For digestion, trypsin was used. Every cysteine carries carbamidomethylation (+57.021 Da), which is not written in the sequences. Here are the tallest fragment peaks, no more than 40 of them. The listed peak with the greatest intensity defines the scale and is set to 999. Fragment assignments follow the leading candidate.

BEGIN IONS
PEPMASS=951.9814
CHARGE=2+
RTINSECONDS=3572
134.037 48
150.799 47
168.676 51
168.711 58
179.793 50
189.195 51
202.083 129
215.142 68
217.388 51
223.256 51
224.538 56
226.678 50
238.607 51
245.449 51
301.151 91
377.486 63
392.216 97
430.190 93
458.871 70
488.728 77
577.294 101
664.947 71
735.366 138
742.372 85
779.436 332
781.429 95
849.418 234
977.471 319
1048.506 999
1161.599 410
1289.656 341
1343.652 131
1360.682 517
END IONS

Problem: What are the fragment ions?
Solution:
1048.506 y11+
1360.682 y14+
1161.599 y12+
1289.656 y13+
977.471 y10+
849.418 y9+
735.366 y8+
1343.652 y14-NH3+
202.083 int(SN)
577.294 y6+
392.216 y4+
301.151 int(SNV)
742.372 b7+
215.142 a2+

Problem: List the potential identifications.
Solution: LESNVAQIAQNGTANGSTK
Estimated probability: 0.99

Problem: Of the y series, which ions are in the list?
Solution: y4, y6, y8, y9, y10, y11, y12, y13 and y14.